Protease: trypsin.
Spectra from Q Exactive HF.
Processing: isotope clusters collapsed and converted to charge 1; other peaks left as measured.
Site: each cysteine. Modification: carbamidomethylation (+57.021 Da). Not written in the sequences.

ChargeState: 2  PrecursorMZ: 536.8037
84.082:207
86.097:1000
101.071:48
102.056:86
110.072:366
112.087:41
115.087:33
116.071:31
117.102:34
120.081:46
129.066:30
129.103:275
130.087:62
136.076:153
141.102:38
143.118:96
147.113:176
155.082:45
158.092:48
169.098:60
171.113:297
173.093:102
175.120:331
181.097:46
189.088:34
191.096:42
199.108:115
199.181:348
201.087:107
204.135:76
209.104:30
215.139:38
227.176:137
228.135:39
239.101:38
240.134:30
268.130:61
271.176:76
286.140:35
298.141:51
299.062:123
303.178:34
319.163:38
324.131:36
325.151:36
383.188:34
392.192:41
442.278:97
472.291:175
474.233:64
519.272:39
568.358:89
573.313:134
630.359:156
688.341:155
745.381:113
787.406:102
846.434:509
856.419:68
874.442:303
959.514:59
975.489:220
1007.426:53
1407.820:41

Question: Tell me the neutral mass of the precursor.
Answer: The m/z less the proton mass (1.00728), all multiplied by 2, is 1071.593 Da.

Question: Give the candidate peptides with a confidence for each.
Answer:
#1 ILTDSTPVAR (90%)
#2 LLTDADVGIR (5%)
More than one peptide fits the precursor and some of the fragments.

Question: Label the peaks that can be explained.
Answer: 86.097 = imm(L/I); 112.087 = imm(R-NH3); 158.092 = y1-NH3+; 175.120 = y1+; 199.181 = a2+; 227.176 = b2+; 268.130 = internal-STP-H2O; 286.140 = internal-STP; 442.278 = y4+; 630.359 = y6+; 745.381 = y7+; 846.434 = y8+; 959.514 = y9+

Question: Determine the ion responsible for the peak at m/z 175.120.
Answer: You are looking at y1+ at m/z 175.120, which corresponds to the last residue (R), charge 1+.

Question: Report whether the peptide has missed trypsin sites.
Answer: None present.